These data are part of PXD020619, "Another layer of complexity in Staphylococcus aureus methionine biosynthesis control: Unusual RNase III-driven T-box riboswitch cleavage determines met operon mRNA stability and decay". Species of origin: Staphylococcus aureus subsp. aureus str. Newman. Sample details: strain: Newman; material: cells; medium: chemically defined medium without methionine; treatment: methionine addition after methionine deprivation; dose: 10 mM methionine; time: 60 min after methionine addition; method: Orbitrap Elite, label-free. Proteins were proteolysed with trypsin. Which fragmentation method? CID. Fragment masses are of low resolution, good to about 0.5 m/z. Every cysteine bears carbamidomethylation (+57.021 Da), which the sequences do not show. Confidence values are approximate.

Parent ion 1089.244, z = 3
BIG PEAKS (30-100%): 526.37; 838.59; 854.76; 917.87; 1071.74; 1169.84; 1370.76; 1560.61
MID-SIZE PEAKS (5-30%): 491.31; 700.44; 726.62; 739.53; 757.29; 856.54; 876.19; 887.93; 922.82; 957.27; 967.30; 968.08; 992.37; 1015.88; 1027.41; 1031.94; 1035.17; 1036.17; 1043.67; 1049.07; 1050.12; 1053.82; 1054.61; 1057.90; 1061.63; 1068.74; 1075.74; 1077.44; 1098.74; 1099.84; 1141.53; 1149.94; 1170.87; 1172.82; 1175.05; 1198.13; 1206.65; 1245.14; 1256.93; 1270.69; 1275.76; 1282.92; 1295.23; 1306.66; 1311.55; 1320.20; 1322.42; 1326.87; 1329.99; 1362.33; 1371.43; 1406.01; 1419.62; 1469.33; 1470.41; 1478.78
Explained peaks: 526.37: y4 | 726.62: y6 | 854.76: y7 | 957.27: b19++ | 1098.74: y9 | 1099.84: y9 M+1 | 1141.53: b23-H2O++ | 1169.84: y10 | 1170.87: y10 M+1 | 1282.92: y11 | 1311.55: b26-H2O++ | 1370.76: b27++ | 1560.61: b30++
Proposed peptide: N(deam)KSPLLLGVGEGFNVIASDALAMLQVTSEYK (confidence 45%) or NKSPLLLGVGEGFN(deam)VIASDALAMLQVTSEYK (confidence 35%) or something else (confidence 20%)
Same sequence; the site is what is uncertain.
Measured neutral mass: 3264.710 Da